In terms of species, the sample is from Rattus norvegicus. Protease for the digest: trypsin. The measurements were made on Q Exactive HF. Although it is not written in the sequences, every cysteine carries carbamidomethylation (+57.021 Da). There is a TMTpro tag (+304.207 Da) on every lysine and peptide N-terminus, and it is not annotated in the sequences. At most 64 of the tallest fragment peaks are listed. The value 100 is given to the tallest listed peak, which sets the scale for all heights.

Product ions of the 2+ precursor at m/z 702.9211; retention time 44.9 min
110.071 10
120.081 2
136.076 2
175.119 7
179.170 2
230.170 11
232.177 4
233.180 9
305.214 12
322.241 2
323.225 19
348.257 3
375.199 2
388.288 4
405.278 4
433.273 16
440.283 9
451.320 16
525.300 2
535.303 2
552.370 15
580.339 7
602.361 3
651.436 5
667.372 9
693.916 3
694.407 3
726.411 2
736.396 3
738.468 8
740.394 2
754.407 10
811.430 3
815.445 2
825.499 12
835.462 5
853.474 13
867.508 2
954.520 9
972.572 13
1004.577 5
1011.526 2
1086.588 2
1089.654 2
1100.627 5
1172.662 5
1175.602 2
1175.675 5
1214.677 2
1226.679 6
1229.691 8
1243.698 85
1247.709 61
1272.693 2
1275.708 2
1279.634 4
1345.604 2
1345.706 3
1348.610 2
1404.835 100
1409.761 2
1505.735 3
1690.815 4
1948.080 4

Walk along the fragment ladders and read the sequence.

Precursor (2+) at m/z 702.9211: neutral mass 1403.828 Da.

We read the y series from the C-terminus, starting from water plus a proton (19.018):
y1 451.320: +432.302 = K(+304.21)
y2 552.370: +101.050 = T
y3 651.436: +99.066 = V
y4 738.468: +87.032 = S
y5 825.499: +87.031 = S
y6 972.572: +147.073 = F
The last y ion falls 432.26 short of MH+, which corresponds to Q with the terminal +304.21

b-ion series, N-terminus onward, starting at 1.007 (a proton):
b1 433.273: +432.266 = Q with the terminal +304.21
b2 580.339: +147.066 = F
b3 667.372: +87.033 = S
b4 754.407: +87.035 = S
b5 853.474: +99.067 = V
b6 954.520: +101.046 = T
Going from the last b ion to the whole peptide (MH+ minus water): 432.30 = K(+304.21)

matched_peptide = QFSSVTK; calculated_mass = 1403.827 Da.

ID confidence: high, 99%
Annotation: 451.320 y1, 552.370 y2, 651.436 y3, 738.468 y4, 825.499 y5, 972.572 y6, 433.273 b1, 580.339 b2, 667.372 b3, 754.407 b4, 853.474 b5, 954.520 b6, 736.396 b4-H2O, 835.462 b5-H2O, 405.278 a1, 726.411 a4, 693.916 precursor-H2O(2+), 694.407 precursor-NH3(2+), 1404.835 precursor, 120.081 imm. F, 305.214 whole tag